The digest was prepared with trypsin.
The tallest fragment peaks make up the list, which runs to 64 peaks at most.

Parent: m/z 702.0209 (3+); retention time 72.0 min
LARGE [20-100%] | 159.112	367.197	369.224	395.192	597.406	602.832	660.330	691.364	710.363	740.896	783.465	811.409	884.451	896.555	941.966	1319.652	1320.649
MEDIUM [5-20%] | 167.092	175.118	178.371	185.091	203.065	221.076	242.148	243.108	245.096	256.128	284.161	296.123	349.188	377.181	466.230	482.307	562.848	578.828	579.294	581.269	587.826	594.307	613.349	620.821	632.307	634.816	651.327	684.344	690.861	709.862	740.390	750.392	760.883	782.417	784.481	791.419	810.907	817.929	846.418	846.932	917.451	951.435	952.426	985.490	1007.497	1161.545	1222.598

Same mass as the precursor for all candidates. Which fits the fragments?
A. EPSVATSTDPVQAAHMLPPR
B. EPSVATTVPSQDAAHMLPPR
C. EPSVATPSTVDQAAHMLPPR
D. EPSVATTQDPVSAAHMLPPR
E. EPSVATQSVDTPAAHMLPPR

B fits best. Tally of matched b and y ions: 6 for A, 11 for B, 6 for C, 7 for D and 6 for E.

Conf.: confident, 99%
Ions assigned: 660.330: y12^2+ | 369.224: y3 | 1320.649: y12 13C | 1319.652: y12 | 395.192: b4-18 | 367.197: y6-17^2+ | 811.409: y15^2+ 13C | 710.363: y13^2+ 13C | 466.230: b5-18 | 175.118: y1 | 709.862: y13^2+ | 810.907: y15^2+ | 296.123: b3-18 | 284.161: PSV internal | 846.418: y16^2+ | 613.349: y5 | 651.327: y12-18^2+ | 1222.598: y11 | 482.307: y4 | 1007.497: y9